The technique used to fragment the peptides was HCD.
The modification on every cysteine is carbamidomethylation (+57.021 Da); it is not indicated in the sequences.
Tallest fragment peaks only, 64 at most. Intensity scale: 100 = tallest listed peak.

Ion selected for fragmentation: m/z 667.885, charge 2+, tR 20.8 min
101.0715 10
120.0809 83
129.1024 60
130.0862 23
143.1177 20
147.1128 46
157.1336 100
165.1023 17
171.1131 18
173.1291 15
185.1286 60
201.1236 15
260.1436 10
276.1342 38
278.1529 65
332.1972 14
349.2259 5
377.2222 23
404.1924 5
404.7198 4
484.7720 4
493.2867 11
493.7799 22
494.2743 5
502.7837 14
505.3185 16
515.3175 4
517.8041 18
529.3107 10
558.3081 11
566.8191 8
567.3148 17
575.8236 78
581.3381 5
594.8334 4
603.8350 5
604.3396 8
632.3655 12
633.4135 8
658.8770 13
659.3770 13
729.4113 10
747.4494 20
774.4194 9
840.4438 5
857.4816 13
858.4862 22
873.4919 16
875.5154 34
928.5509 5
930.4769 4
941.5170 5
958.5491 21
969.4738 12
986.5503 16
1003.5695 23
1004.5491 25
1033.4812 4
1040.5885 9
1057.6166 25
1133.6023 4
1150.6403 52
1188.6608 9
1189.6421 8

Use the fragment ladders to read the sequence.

Taking the precursor at m/z 667.885 with its charge of 2+, we get a neutral mass of 1333.755 Da.

Start at 19.018 (water plus a proton) and follow the y series from the C-terminus:
y1 147.1128: +128.0950 = K
y2 278.1529: +131.0401 = M
y3 377.2222: +99.0693 = V
y4 505.3185: +128.0963 = K
y5 633.4135: +128.0950 = K
y6 747.4494: +114.0359 = N
y7 875.5154: +128.0660 = Q
y8 1003.5695: +128.0541 = Q
y9 1150.6403: +147.0708 = F
Subtracting the last y ion from MH+: 184.12 = possibly A + L/I

b ladder, starting at 1.007 for a proton, read from the N-terminus:
b2 185.1286: +184.1213 = possibly A + L/I
b3 332.1972: +147.0686 = F
b(n) 958.5491: +626.3519 = residues left unassigned
b(n) 1057.6166: +99.0675 = V
b(n) 1188.6608: +131.0442 = M
What remains between the final b ion and the whole peptide (MH+, less water)? 128.09 = K

What the steps support is [184.1213]FQQNKKVMK; they leave the rest open.

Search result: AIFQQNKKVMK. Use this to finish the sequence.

AI weighs 184.121, for the gap of 184.1213.
Peptide mass: 1333.754 Da (calculated).

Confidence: near certain
Assignments: 101.07 -> imm. Q, 120.08 -> imm. F, 129.10 -> y1-H2O, 130.09 -> y1-NH3, 147.11 -> y1, 157.13 -> a2, 185.13 -> b2, 260.14 -> y2-H2O, 276.13 -> int FQ, 278.15 -> y2, 332.20 -> b3, 377.22 -> y3, 404.19 -> int FQQ, 493.78 -> y8-NH3 2+, 505.32 -> y4, 529.31 -> b9 2+, 567.31 -> y9-NH3 2+, 575.82 -> y9 2+, 594.83 -> b10 2+, 632.37 -> y10 2+, 633.41 -> y5, 658.88 -> prec-H2O 2+, 659.38 -> prec-NH3 2+, 747.45 -> y6, 858.49 -> y7-NH3, 875.52 -> y7, 941.52 -> b8-NH3, 958.55 -> b8, 986.55 -> y8-NH3, 1003.57 -> y8, 1040.59 -> b9-NH3, 1057.62 -> b9, 1150.64 -> y9, 1188.66 -> b10